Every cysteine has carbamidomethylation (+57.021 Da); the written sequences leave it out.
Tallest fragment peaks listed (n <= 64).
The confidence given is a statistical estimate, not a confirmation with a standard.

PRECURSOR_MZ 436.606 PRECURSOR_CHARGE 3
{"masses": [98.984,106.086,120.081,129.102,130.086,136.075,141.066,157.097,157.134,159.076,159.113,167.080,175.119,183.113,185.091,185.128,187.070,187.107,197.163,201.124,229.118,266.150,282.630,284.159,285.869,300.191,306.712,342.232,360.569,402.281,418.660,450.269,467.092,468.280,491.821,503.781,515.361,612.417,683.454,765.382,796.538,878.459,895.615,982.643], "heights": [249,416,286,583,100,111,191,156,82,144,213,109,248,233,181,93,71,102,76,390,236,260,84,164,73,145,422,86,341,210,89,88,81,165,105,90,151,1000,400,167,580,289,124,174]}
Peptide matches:
- IDPSVLAPLVKR | 99%
PTMs: none
Formula: C60H106N16O16
Share of listed intensity explained: 64%
Cleavages seen: 9 of 11
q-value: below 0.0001
Species: Bacillus atrophaeus
Residues whose order the peaks leave open: I1-D2, V10-K11
Annotated peaks:
| m/z | ion |
|---|---|
| 612.42 | y5 |
| 796.54 | y7 |
| 306.71 | y5 2+ |
| 683.45 | y6 |
| 201.12 | a2 |
| 360.57 | y10 3+ |
| 266.15 | internal-PSV-H2O |
| 175.12 | y1 |
| 229.12 | b2 |
| 159.11 | internal-SV-CO |
| 402.28 | y3 |
| 185.09 | internal-PS |
| 982.64 | y9 |
| 468.28 | internal-PSVLA |
| 284.16 | internal-PSV |
| 157.10 | internal-PS-CO |
| 515.36 | y4 |
| 300.19 | internal-SVL |
| 895.62 | y8 |
| 167.08 | internal-PS-H2O |
| 491.82 | y9 2+ |
| 187.11 | internal-SV |
| 185.13 | internal-LA |
| 342.23 | y6 2+ |
| 157.13 | internal-LA-CO |

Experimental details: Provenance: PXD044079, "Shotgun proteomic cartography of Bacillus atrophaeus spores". Organism of origin: Bacillus atrophaeus ATCC 9372. Peptides were generated by digestion with trypsin. MS used: Q Exactive HF.